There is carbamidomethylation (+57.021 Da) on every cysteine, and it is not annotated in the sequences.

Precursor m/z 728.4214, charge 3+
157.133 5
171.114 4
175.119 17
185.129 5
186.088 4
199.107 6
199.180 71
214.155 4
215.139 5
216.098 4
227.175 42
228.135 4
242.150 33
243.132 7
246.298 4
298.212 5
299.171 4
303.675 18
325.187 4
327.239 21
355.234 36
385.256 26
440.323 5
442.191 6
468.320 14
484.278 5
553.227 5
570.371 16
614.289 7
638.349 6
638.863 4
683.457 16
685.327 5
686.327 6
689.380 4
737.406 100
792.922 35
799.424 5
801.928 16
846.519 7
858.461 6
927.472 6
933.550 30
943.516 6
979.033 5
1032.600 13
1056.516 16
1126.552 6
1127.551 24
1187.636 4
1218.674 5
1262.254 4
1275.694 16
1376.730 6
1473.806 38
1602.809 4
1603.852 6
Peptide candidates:
1. IIAGLIEPTGGEVSYLGKPLR	very strong, 99%
Mods: none | Monoisotopic mass: 2182.2362 Da | Error: +2.8 ppm | Share of listed intensity explained: 79% | Backbone bonds with an ion: 15 of 20 | Measured neutral mass: 2182.242 Da
Assignments:
157.133 5 int. IA-CO
171.114 4 int. GL
175.119 17 y1
185.129 5 int. IA
186.088 4 unassigned
199.107 6 int. PT
199.180 71 a2
214.155 4 unassigned
215.139 5 int. IE-CO
216.098 4 int. TGG
227.175 42 b2
228.135 4 unassigned
242.150 33 int. IAG
243.132 7 int. IE
246.298 4 unassigned
298.212 5 b3
299.171 4 unassigned
303.675 18 unassigned
325.187 4 unassigned
327.239 21 a4
355.234 36 b4
385.256 26 y3
440.323 5 a5
442.191 6 int. PTGGE
468.320 14 b5
484.278 5 unassigned
553.227 5 unassigned
570.371 16 y5
614.289 7 unassigned
638.349 6 y12 2+
638.863 4 unassigned
683.457 16 y6
685.327 5 unassigned
686.327 6 unassigned
689.380 4 unassigned
737.406 100 y14 2+
792.922 35 y15-H2O 2+
799.424 5 unassigned
801.928 16 y15 2+
846.519 7 y7
858.461 6 y16 2+
927.472 6 unassigned
933.550 30 y8
943.516 6 y18 2+
979.033 5 y19 2+
1032.600 13 unassigned
1056.516 16 unassigned
1126.552 6 unassigned
1127.551 24 unassigned
1187.636 4 unassigned
1218.674 5 y11
1262.254 4 unassigned
1275.694 16 y12
1376.730 6 y13
1473.806 38 y14
1602.809 4 unassigned
1603.852 6 unassigned

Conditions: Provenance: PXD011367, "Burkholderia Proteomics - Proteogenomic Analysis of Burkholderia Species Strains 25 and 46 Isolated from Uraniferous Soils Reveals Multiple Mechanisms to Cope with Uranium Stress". The sample under study is from Burkholderia sp. H5.7(2011). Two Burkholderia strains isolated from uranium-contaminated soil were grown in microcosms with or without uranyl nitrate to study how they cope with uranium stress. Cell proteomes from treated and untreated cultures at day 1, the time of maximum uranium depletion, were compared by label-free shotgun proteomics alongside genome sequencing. Sample details: strain: SRS-46; genome: SAMN08567954; material: cells; treatment: uranyl nitrate; dose: 1000 µM uranium; time: 1 day; medium: 4 M medium with 0.04% yeast extract. Protease for the digest: trypsin. For these measurements the instrument was Q Exactive.